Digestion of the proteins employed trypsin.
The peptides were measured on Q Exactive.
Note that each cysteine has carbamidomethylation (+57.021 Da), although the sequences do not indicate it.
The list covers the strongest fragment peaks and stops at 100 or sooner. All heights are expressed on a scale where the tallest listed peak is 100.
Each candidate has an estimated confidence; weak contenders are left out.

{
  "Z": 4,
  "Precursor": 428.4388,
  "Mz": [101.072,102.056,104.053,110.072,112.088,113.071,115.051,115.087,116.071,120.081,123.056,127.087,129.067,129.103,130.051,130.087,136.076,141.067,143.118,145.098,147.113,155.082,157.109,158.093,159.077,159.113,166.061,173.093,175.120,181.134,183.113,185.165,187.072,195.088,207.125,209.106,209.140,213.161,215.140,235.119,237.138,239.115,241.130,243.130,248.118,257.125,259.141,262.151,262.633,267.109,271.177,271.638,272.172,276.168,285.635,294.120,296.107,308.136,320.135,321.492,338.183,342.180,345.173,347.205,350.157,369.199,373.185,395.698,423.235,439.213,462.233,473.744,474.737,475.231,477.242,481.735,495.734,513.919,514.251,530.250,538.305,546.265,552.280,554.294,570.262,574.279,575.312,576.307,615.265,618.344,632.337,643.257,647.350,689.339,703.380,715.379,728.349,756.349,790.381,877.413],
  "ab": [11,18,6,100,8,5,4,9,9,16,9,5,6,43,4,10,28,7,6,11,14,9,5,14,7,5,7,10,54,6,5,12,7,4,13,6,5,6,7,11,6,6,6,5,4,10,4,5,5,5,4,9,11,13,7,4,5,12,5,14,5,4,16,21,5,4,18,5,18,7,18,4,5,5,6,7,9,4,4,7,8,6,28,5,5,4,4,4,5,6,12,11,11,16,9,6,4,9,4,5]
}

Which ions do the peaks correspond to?
imm. H 110.072, y1 175.120, y4 552.280, y3 423.235, imm. E 102.056, b3 373.185, y5 689.339, y5 2+ 345.173, imm. F 120.081, y1-NH3 158.093, y2 276.168, imm. R-NH3 112.088, y7 2+ 439.213, y9-H2O 2+ 530.250, b2-NH3 241.130, imm. M 104.053, y7 877.413, y6 2+ 395.698, y1-H2O 157.109, b6-CH4SO 570.262, y8 2+ 474.737, y2-NH3 259.141, y6 790.381

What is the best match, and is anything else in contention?
#1 TRDM[Oxidation]GGEASTHEFTR [highly likely]